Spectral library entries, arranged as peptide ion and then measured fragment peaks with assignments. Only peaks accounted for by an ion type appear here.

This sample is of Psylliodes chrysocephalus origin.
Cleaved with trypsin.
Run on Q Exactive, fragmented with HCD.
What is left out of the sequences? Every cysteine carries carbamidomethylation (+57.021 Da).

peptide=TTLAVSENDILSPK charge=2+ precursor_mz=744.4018
129.102 19 y1-H2O
130.086 21 y1-NH3
147.113 29 y1
157.134 9 LA-CO internal
175.105 16 a2
185.092 38 b2-H2O
185.128 21 LA internal
201.123 15 LS internal
203.103 33 b2
215.140 9 TL internal
244.165 38 y2
298.176 72 b3-H2O
316.187 32 b3
331.197 38 y3
369.214 15 b4-H2O
387.223 44 b4
444.285 15 y4
458.240 9 y8(2+)
468.283 10 b5-H2O
486.293 9 b5
786.435 13 y7
1002.509 100 y9
1101.576 54 y10
1172.615 45 y11
1285.700 13 y12
Est. probability: 0.99

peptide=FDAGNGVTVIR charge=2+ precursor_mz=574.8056
86.097 74 Imm-L/I
120.081 100 Imm-F
175.119 36 y1
235.108 26 a2
263.103 61 b2
288.203 68 y2
334.139 10 b3
488.319 31 y4
587.386 10 y5
644.409 33 y6
758.448 13 y7
815.477 33 y8
886.511 37 y9
1001.537 18 y10
Est. probability: 0.99

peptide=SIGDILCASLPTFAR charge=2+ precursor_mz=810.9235
120.081 5 Imm-F
173.129 54 a2
175.119 8 y1
183.113 2 b2-H2O
199.180 3 IL-CO internal
201.123 32 b2
227.176 4 IL internal
229.119 3 DI internal
240.135 3 b3-H2O
246.155 6 y2
258.145 11 b3
274.123 4 LC internal
286.140 23 IGD internal
355.161 23 b4-H2O
373.172 49 b4
393.224 3 y3
399.224 7 IGDI internal
423.225 4 y8-NH3(2+)
432.191 2 LCAS internal
458.262 17 a5
468.245 22 b5-H2O
486.255 20 b5
494.273 3 y4
511.759 3 y9(2+)
571.345 4 a6
574.302 5 y5-NH3
581.328 7 b6-H2O
591.325 63 y5
599.341 5 b6
704.409 17 y6
791.442 44 y7
862.479 47 y8
1005.485 3 y9-NH3
1022.509 100 y9
1135.593 76 y10
1248.676 10 y11
1363.711 4 y12
1420.726 19 y13
Est. probability: 0.99

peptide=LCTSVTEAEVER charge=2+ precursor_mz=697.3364
133.043 5 Imm-C(cam)
175.119 16 y1
183.113 8 VT-H2O internal
201.124 4 VT internal
234.092 4 CT-CO internal
246.127 21 a2
262.085 9 CT internal
274.122 66 b2
304.160 6 y2
375.170 10 b3
403.230 10 y3
444.189 11 b4-H2O
532.275 8 y4
551.773 16 y10-H2O(2+)
603.309 24 y5
640.794 5 y11(2+)
732.352 22 y6
833.400 89 y7
932.468 28 y8
1019.504 52 y9
1120.548 100 y10
Est. probability: 0.99

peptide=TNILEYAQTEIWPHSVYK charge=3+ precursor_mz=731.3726
159.092 13 Imm-W
188.103 6 a2
198.088 4 b2-H2O
199.071 6 b2-NH3
199.181 9 IL-CO internal
200.103 5 AQ internal
200.139 5 NI-CO internal
215.139 4 LE-CO internal
216.098 100 b2
227.175 7 IL internal
228.134 4 NI internal
243.134 12 LE internal
265.118 5 EY-CO internal
293.112 4 EY internal
301.186 3 a3
310.176 9 y2
329.182 29 b3
356.219 4 ILE internal
363.167 6 YAQ internal
406.197 6 LEY internal
442.268 4 b4
477.234 4 LEYA internal
496.276 9 y4
571.304 3 b5
584.285 4 PHSVY internal
633.335 9 y5
685.351 4 y11-H2O(2+)
685.848 5 y11-H2O(2+) isotope
916.469 26 y7
932.463 4 y15(2+)
1029.552 13 y8
1158.595 9 y9
1259.646 18 y10
1387.701 5 y11
1458.740 4 y12
Est. probability: 0.99

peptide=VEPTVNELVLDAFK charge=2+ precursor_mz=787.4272
120.081 12 Imm-F
129.103 18 y1-H2O
130.086 5 y1-NH3
147.113 12 y1
171.113 19 PT-CO internal
181.097 16 PT-H2O internal
185.165 5 LV-CO internal
199.108 29 PT internal
201.123 41 a2
213.160 5 LV internal
215.140 12 EL-CO internal
216.098 4 NE-CO internal
225.123 6 EL-H2O internal
227.102 6 EP internal
229.118 27 b2
243.133 8 EL internal
244.093 6 NE internal
294.181 8 y2
298.175 7 a3
357.177 7 NEL internal
365.220 12 y3
412.219 5 PTVN internal
456.247 5 VNEL internal
480.244 12 y4
541.261 8 PTVNE internal
593.330 18 y5
654.345 6 PTVNEL internal
664.370 6 y12-H2O(2+)
664.864 6 y12-NH3(2+)
673.372 100 y12(2+)
692.398 16 y6
805.483 15 y7
934.523 11 y8
981.527 5 b9
1048.567 34 y9
1147.635 24 y10
1248.683 14 y11
1345.736 25 y12
Est. probability: 0.99